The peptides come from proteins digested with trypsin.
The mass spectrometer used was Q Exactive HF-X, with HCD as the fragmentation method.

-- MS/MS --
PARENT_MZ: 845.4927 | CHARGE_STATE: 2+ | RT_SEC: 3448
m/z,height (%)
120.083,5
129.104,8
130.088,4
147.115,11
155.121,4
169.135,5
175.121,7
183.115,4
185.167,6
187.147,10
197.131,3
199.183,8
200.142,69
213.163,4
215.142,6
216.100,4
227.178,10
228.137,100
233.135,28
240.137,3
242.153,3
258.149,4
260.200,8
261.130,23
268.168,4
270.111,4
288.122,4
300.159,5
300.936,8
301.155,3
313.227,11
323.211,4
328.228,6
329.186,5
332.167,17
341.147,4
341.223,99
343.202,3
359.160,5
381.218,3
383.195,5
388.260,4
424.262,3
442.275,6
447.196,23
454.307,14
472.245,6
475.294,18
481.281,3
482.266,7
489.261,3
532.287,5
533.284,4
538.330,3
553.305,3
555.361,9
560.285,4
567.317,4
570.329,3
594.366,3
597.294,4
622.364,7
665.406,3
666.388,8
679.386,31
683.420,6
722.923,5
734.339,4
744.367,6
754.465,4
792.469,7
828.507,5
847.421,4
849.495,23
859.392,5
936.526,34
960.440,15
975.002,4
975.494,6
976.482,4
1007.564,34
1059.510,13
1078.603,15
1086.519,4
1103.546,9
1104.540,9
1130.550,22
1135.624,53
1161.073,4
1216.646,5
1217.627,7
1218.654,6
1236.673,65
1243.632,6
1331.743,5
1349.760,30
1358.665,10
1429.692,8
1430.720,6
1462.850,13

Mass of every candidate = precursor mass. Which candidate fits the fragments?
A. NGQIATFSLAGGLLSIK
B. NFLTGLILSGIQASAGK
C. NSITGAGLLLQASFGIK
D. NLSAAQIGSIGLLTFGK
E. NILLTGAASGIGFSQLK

Option E. Matched b and y ions: 2 for A, 1 for B, 3 for C, 3 for D and 20 for E.

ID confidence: firm, 99%
Labelled peaks: 228.137 b2 | 341.223 b3 | 200.142 a2 | 1236.673 y13 | 1135.624 y12 | 936.526 y9 | 1007.564 y10 | 679.386 y6 | 1349.760 y14 | 849.495 y8 | 475.294 y4 | 1078.603 y11 | 454.307 b4 | 1462.850 y15 | 313.227 a3 | 147.115 y1 | 187.147 internal-LT-CO | 227.178 internal-IL | 555.361 b5 | 199.183 internal-IL-CO | 129.104 y1-H2O | 260.200 y2 | 666.388 b7-NH3 | 792.469 y7 | 622.364 y5 | 1218.654 y13-H2O | 215.142 internal-LT | 328.228 internal-LLT | 683.420 b7 | 329.186 internal-SQL | 722.923 y15-H2O++ | 1331.743 y14-H2O | 120.083 imm F | 130.088 y1-NH3 | 388.260 y3 | 216.100 internal-SQ | 258.149 internal-SGI | 323.211 b3-H2O | 343.202 internal-LTGA | 197.131 internal-LT-H2O | 538.330 b5-NH3 | 242.153 internal-QL | 665.406 b7-H2O | 301.155 internal-TGAA | 240.137 internal-SGI-H2O | 594.366 b6-H2O
Probably co-isolated: M(ox)LADIAVTDFDTFSK, charge 2, m/z 845.42; its peaks: 261.130 b2 | 332.167 b3 | 381.218 y3 | 447.196 b4 | 482.266 y4 | 560.285 b5 | 597.294 y5 | 744.367 y6 | 859.392 y7 | 960.440 y8 | 1059.510 y9 | 1130.550 y10 | 1243.632 y11 | 1358.665 y12